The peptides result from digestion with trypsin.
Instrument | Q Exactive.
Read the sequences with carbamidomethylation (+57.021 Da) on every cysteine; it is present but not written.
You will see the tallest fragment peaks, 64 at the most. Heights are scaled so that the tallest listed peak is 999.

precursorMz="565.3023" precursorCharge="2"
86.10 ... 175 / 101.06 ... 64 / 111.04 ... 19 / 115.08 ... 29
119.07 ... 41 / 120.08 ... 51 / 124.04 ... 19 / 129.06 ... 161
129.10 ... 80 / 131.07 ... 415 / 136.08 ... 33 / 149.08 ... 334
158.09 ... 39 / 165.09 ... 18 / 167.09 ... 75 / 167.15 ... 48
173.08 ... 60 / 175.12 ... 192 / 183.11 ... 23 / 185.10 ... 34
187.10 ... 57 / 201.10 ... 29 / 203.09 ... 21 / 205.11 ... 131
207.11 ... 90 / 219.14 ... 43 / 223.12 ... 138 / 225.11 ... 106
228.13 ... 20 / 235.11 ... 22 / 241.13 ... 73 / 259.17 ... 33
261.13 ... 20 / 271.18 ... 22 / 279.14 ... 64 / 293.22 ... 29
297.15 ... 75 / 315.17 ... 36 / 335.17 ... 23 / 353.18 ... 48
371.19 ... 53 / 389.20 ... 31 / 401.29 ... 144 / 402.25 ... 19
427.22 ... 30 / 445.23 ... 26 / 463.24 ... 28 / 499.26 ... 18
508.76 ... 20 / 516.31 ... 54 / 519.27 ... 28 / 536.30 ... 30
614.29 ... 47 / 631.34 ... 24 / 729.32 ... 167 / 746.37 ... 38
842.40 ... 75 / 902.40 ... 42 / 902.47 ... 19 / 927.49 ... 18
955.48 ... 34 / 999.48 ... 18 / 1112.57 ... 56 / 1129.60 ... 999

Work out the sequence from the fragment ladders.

A neutral mass of 1128.590 Da follows from the precursor at m/z 565.3023 with charge 2+.

y series, reading in from the C-terminus, initial value water plus a proton (19.018):
y1 175.12: +156.10 = R
y3 401.29: +226.17 = possibly L/I + L/I
y4 516.31: +115.02 = D
y5 631.34: +115.03 = D
y6 746.37: +115.03 = D
y7 902.47: +156.10 = R
From the last y ion to the intact peptide (MH+): 227.13 = a gap (could be A + R, or L/I + N, or Q + V, in either order)

b-ion ladder, read starting at the N-terminus, from a single proton (1.007):
b2 228.13: +227.12 = a gap (could be A + R, or L/I + N, or Q + V, in either order)
b4 499.26: +271.13 = a gap (could be D + R, in either order)
b5 614.29: +115.03 = D
b6 729.32: +115.03 = D
b7 842.40: +113.08 = L/I
b8 955.48: +113.08 = L/I
Step from the last b ion to MH+ less water: 156.11 = R

Putting the steps together: [227.12]RDDDLLR. This is not a full sequence. L stands for leucine or isoleucine, which have the same mass.

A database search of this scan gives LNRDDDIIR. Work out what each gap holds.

- LN: calculated 227.127, observed 227.12
Peptide mass: 1128.589 Da (calculated).

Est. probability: 99%
Interpreted peaks:
y(1): 175.12
y(3): 401.29
y(4): 516.31
y(5): 631.34
y(6): 746.37
y(7): 902.47
y(8) 2+: 508.76
b(2): 228.13
b(4): 499.26
b(5): 614.29
b(6): 729.32
b(7): 842.40
b(8): 955.48
y(1)-NH3: 158.09
y(2)-NH3: 271.18
y(8)-NH3: 999.48
b(4)-H2O 2+: 241.13
a(8): 927.49
precursor: 1129.60
Imm-L/I: 86.10